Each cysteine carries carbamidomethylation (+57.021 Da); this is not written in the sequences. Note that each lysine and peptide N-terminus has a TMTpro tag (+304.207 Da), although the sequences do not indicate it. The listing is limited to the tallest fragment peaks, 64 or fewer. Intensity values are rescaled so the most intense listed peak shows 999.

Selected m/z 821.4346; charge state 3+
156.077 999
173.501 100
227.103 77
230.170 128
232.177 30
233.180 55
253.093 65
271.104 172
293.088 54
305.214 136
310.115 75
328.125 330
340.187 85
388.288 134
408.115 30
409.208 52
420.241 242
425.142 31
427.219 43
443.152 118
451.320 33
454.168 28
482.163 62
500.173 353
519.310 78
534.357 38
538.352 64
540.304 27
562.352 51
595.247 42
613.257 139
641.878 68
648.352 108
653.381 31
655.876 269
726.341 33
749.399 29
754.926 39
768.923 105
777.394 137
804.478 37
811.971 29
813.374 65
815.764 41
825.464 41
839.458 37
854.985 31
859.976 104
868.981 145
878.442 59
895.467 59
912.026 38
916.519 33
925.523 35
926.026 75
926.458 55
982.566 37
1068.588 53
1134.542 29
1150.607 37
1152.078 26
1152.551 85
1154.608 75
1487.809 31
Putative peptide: DVEETKPELSLLGDGDH
Conf.: secure, 99%
Calculated mass: 2461.2833 Da | Intensity explained: 77% | Bonds covered: 15 of 16 | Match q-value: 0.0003 | Protein's organism: Rattus norvegicus | Measured neutral mass: 2461.282 Da | Order not fixed by the main ion series: P7-E8
Peak assignments:
156.077 999 y1
173.501 100 n/a
227.103 77 int(PE)
230.170 128 n/a
232.177 30 n/a
233.180 55 n/a
253.093 65 y2-H2O
271.104 172 y2
293.088 54 n/a
305.214 136 tag ion
310.115 75 y3-H2O
328.125 330 y3
340.187 85 int(PEL)
388.288 134 n/a
408.115 30 n/a
409.208 52 n/a
420.241 242 b1
425.142 31 y4-H2O
427.219 43 int(PELS)
443.152 118 y4
451.320 33 n/a
454.168 28 n/a
482.163 62 y5-H2O
500.173 353 y5
519.310 78 b2
534.357 38 int(TK)
538.352 64 n/a
540.304 27 int(PELSL)
562.352 51 n/a
595.247 42 y6-H2O
613.257 139 y6
641.878 68 n/a
648.352 108 b3
653.381 31 n/a
655.876 269 b6^2
726.341 33 y7
749.399 29 a4
754.926 39 n/a
768.923 105 b8^2
777.394 137 b4
804.478 37 n/a
811.971 29 n/a
813.374 65 y8
815.764 41 p-NH3^3
825.464 41 b9^2
839.458 37 n/a
854.985 31 n/a
859.976 104 b10-H2O^2
868.981 145 b10^2
878.442 59 b5
895.467 59 n/a
912.026 38 n/a
916.519 33 b11-H2O^2
925.523 35 b11^2
926.026 75 b11^2 M+1
926.458 55 y9
982.566 37 n/a
1068.588 53 n/a
1134.542 29 y11-H2O
1150.607 37 n/a
1152.078 26 n/a
1152.551 85 y11
1154.608 75 n/a
1487.809 31 n/a

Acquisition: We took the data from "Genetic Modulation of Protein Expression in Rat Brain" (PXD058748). The analysed material came from Rattus norvegicus. Brain proteomes of two parental rat strains and 29 HXB/BXH recombinant inbred strains were profiled by TMT-based proteomics to map genetic regulation of protein expression. Runs are fractions of pooled TMT-labelled samples, so individual strains are mixed within each run. Recorded for this sample: material: whole brain. Digested with trypsin. Run on Orbitrap Fusion, fragmented with HCD.